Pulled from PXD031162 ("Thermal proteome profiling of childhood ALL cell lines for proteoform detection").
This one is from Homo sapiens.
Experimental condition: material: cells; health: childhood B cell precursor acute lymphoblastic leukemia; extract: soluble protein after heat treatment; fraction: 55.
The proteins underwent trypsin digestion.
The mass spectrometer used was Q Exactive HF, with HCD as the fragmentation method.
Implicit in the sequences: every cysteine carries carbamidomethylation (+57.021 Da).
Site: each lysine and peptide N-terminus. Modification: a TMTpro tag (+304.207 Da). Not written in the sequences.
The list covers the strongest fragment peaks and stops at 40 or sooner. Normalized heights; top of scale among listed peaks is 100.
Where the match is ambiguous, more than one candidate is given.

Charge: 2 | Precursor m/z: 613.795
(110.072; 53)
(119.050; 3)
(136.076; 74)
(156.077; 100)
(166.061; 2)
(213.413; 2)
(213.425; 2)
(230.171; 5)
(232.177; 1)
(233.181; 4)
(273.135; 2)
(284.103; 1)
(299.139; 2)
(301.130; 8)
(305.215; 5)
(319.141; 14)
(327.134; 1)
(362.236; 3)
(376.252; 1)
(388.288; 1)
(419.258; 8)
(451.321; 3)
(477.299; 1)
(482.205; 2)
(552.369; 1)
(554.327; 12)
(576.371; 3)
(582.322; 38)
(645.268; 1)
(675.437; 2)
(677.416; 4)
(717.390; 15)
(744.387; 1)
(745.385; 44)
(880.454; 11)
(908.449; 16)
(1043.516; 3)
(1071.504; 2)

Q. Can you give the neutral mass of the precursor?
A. Neutral mass = 2 × (m/z − 1.00728) = 1225.575 Da.

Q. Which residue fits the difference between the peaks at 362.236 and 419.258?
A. Gap: 57.022 | Match: glycine (G) | Residue mass: 57.021

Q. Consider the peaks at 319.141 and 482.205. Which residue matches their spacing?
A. Taking the difference yields 163.064, in agreement with tyrosine (Y), residue mass 163.063.

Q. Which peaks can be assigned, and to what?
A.
156.077: y1+ +H
319.141: y2+ +Y
482.205: y3+ +Y
645.268: y4+ +Y
362.236: b1+ +G
419.258: b2+ +G
582.322: b3+ +Y
745.385: b4+ +Y
908.449: b5+ +Y
1071.504: b6+ +Y
301.130: y2-H2O+
554.327: a3+
717.390: a4+
880.454: a5+
1043.516: a6+
299.139: internal-YY-CO
327.134: internal-YY
110.072: H immonium
136.076: Y immonium
305.215: cleaved tag

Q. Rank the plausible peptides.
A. GGYYYYH
Confidence in the match: 0.99

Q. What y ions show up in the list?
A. y1, y2, y3 and y4.

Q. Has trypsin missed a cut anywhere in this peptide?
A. None were missed.

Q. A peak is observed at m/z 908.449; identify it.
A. The peak at m/z 908.449 is the ion b5+, which here means the first 5 residues (GGYYY), charge 1+.

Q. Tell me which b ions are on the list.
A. b1, b2, b3, b4, b5 and b6.